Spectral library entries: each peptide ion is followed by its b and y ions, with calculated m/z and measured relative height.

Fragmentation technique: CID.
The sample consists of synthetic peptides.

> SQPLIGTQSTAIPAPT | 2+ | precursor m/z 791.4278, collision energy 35
217.118 <1> y2, 288.155 <1> y3, 313.151 <1> b3, 385.208 <48> y4
426.235 <6> b4, 498.292 <20> y5, 539.319 <14> b5, 569.329 <3> y6
596.340 <2> b6, 670.377 <2> y7, 697.388 <5> b7, 757.409 <8> y8
825.446 <7> b8, 885.468 <7> y9, 912.479 <3> b9, 986.515 <2> y10
1013.526 <4> b10, 1043.537 <31> y11, 1084.563 <25> b11, 1156.621 <14> y12
1197.647 <100> b12, 1269.705 <1> y13, 1294.700 <1> b13, 1365.737 <18> b14
1366.758 <10> y14, 1462.790 <1> b15

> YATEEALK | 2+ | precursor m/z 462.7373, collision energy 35
147.113 <1> y1, 235.108 <34> b2, 260.197 <5> y2, 295.163 <1> y5 2+
331.234 <1> y3, 336.155 <1> b3, 345.687 <1> y6 2+, 381.206 <1> y7 2+
589.319 <1> y5, 594.241 <1> b5, 665.278 <3> b6, 690.367 <100> y6
761.404 <12> y7, 778.362 <2> b7

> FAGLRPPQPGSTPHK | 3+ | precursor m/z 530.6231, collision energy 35
191.116 <6> y3 2+, 219.113 <8> b2, 273.163 <1> b5 2+, 276.134 <2> b3
284.172 <1> y2, 285.156 <1> y5 2+, 313.666 <1> y6 2+, 321.690 <1> b6 2+
362.193 <8> y7 2+, 370.216 <1> b7 2+, 381.224 <1> y3, 389.218 <2> b4
434.245 <20> b8 2+, 482.272 <2> y4, 511.283 <1> b10 2+, 545.319 <1> b5
554.799 <1> b11 2+, 569.304 <1> y5, 601.325 <12> y11 2+, 605.322 <1> b12 2+
626.326 <1> y6, 642.372 <1> b6, 653.849 <2> b13 2+, 657.867 <4> y12 2+
686.378 <100> y13 2+, 721.897 <13> y14 2+, 722.378 <13> b14 2+, 723.378 <16> y7
851.437 <1> y8, 867.484 <3> b8, 948.490 <1> y9, 1045.542 <1> y10
1201.644 <1> y11

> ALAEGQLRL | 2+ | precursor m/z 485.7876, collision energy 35
185.128 <36> b2, 256.166 <20> b3, 265.176 <1> y4 2+, 288.203 <14> y2
358.208 <3> y6 2+, 385.208 <33> b4, 393.727 <72> y7 2+, 401.287 <15> y3
420.240 <73> b8 2+, 442.230 <6> b5, 450.269 <13> y8 2+, 529.346 <11> y4
570.288 <7> b6, 586.367 <79> y5, 683.372 <7> b7, 715.410 <47> y6
786.447 <100> y7, 839.473 <8> b8, 899.531 <1> y8